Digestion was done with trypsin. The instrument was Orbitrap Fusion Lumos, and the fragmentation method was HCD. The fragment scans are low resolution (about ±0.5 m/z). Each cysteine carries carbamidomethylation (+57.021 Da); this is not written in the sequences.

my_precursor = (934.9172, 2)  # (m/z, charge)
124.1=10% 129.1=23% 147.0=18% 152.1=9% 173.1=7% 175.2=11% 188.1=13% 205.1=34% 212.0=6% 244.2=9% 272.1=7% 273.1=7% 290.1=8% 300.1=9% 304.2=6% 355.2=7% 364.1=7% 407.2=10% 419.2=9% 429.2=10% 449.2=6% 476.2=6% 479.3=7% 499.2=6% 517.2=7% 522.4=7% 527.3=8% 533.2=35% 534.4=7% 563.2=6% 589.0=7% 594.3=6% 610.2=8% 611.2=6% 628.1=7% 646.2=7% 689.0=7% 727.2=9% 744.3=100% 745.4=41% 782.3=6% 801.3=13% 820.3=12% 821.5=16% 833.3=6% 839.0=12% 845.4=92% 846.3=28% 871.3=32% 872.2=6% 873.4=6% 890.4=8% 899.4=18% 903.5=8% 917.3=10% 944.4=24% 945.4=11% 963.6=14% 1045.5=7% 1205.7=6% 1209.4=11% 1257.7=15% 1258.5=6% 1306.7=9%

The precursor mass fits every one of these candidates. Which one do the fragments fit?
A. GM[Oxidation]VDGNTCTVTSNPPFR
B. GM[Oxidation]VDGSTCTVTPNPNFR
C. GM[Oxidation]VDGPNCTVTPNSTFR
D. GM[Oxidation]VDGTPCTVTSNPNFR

It's B: GM[Oxidation]VDGSTCTVTPNPNFR. Number of matched b and y ions: 7 for A, 14 for B, 6 for C and 7 for D.

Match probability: 0.99
Peak identities:
* 175.2 = y1
* 188.1 = b2-NH3
* 205.1 = b2
* 419.2 = b4 or y3-NH3
* 476.2 = b5
* 533.2 = y4
* 563.2 = b6
* 594.3 = y10-H2O(2+)
* 646.2 = b7-H2O
* 744.3 = y6
* 745.4 = y6 M+1
* 845.4 = y7
* 846.3 = y7 M+1
* 944.4 = y8
* 945.4 = y8 M+1
* 1045.5 = y9
* 1205.7 = y10
* 1306.7 = y11